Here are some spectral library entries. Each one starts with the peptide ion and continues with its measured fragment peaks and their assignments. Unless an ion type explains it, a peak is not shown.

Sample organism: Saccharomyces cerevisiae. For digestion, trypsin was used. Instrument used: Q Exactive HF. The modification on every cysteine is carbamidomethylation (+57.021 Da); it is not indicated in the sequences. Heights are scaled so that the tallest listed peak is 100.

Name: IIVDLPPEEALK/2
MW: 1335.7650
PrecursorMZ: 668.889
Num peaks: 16
129.1023 23 y(1)-H2O+
147.1125 19 y(1)+
199.1804 100 a(2)+
227.1750 42 b(2)+
324.1548 13 int PPE
328.1859 26 int IVD
331.2336 15 y(3)+
427.1811 14 int PEEA
453.1976 24 int PPEE
460.2771 16 y(4)+
524.2362 19 int PPEEA
637.3203 17 int PPEEAL
765.4143 16 y(7)-H2O+
783.4243 85 y(7)+
896.5092 11 y(8)+
1110.5928 9 y(10)+
Est. probability: 99%